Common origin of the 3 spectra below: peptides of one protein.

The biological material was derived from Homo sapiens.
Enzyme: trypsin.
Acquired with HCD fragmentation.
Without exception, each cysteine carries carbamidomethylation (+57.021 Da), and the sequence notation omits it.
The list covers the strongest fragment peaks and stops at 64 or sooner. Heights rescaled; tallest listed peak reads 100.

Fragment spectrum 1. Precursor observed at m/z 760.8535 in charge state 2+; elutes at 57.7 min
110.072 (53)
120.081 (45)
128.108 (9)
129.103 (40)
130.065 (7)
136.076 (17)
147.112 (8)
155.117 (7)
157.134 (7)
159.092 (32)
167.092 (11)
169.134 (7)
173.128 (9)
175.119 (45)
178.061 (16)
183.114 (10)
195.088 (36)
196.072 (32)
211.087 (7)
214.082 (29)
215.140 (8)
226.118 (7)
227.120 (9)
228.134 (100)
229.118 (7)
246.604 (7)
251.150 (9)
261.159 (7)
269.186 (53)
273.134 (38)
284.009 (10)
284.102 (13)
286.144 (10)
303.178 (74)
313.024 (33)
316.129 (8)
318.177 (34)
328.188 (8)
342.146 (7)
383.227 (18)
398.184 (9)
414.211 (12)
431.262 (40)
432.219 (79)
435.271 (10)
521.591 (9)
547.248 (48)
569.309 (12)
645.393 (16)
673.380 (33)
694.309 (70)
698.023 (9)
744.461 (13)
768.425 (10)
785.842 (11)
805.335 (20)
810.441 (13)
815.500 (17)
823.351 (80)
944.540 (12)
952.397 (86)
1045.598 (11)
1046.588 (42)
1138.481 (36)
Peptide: [Acetyl]-LLNWEEFDEQR (confidence 0.99)
Fragment matches: 175.12 = y1, 303.18 = y2, 432.22 = y3, 547.25 = y4, 694.31 = y5, 823.35 = y6, 952.40 = y7, 1138.48 = y8, 269.19 = b2, 383.23 = b3, 569.31 = b4, 414.21 = y3-H2O, 805.34 = y6-H2O, 128.11 = a1, 228.13 = internal-LN, 316.13 = internal-WE, 120.08 = immonium F, 159.09 = immonium W

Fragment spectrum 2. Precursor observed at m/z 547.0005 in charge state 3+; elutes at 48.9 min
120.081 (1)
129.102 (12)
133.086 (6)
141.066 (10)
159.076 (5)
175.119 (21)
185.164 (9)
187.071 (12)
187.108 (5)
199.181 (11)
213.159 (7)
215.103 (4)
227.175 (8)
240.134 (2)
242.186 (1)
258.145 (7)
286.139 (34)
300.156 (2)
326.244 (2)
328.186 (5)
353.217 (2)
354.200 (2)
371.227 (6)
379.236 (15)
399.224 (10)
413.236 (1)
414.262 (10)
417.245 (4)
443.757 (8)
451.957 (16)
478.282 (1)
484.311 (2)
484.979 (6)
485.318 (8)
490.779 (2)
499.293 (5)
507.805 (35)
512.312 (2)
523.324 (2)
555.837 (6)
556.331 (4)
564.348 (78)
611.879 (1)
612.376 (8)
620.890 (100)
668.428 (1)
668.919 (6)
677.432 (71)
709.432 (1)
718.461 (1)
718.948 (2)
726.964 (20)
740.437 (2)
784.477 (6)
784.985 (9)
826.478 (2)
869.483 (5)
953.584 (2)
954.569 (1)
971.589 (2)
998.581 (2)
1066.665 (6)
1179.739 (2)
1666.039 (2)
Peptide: ADVLLLKEALRLER (confidence 0.99)
Fragment matches: 175.12 = y1, 417.25 = y3, 379.24 = y6^2, 443.76 = y7^2, 507.81 = y8^2, 564.35 = y9^2, 620.89 = y10^2, 677.43 = y11^2, 451.96 = y11^3, 726.96 = y12^2, 484.98 = y12^3, 784.48 = y13^2, 523.32 = y13^3, 187.07 = b2, 286.14 = b3, 399.22 = b4, 512.31 = b5, 611.88 = b11^2, 740.44 = y6-NH3, 869.48 = y7-NH3, 499.29 = y8-NH3^2, 555.84 = y9-NH3^2, 612.38 = y10-NH3^2, 668.92 = y11-NH3^2, 159.08 = a2, 258.15 = a3, 371.23 = a4, 484.31 = a5, 185.16 = internal-VL-CO, 187.11 = internal-DV-CO, 199.18 = internal-LL-CO, 213.16 = internal-VL, 215.10 = internal-DV, 227.18 = internal-LL, 242.19 = internal-LK, 326.24 = internal-VLL, 328.19 = internal-DVL, 784.99 = y13^2 iso1

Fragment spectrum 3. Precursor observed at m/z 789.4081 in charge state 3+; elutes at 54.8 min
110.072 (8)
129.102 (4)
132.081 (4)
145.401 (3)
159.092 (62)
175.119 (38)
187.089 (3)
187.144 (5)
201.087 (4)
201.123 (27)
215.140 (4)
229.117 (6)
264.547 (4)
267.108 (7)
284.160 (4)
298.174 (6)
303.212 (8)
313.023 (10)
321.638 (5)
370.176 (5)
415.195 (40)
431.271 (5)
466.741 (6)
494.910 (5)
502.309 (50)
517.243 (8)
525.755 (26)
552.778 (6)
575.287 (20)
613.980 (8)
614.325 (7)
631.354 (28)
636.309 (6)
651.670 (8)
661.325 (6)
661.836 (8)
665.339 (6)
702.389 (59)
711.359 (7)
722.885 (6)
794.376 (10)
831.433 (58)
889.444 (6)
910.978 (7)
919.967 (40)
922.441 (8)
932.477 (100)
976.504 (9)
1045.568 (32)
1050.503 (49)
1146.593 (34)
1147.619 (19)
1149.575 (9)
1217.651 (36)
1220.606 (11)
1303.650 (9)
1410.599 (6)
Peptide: DLWIHEQQVATLTEAEAQKR (confidence 0.99)
Fragment matches: 175.12 = y1, 303.21 = y2, 431.27 = y3, 502.31 = y4, 631.35 = y5, 702.39 = y6, 831.43 = y7, 932.48 = y8, 466.74 = y8^2, 1045.57 = y9, 1146.59 = y10, 1217.65 = y11, 722.89 = y13^2, 919.97 = y16^2, 976.50 = y17^2, 229.12 = b2, 415.20 = b3, 665.34 = b5, 794.38 = b6, 922.44 = b7, 1050.50 = b8, 525.76 = b8^2, 1149.58 = b9, 575.29 = b9^2, 1220.61 = b10, 661.33 = b11^2, 614.33 = y5-NH3, 910.98 = y16-H2O^2, 517.24 = b8-NH3^2, 1303.65 = b11-H2O, 201.12 = a2, 187.14 = internal-TL-CO, 201.09 = internal-EA, 215.14 = internal-TL, 267.11 = internal-HE, 110.07 = immonium H, 159.09 = immonium W

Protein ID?
Uncharacterized protein C8orf74 (C8orf74, Q6P047).

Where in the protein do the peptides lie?
LLNWEEFDEQR (27-37), DLWIHEQQVATLTEAEAQKR (160-179), ADVLLLKEALRLER (180-193).

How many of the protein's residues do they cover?
15%, that is 45 of 294 residues.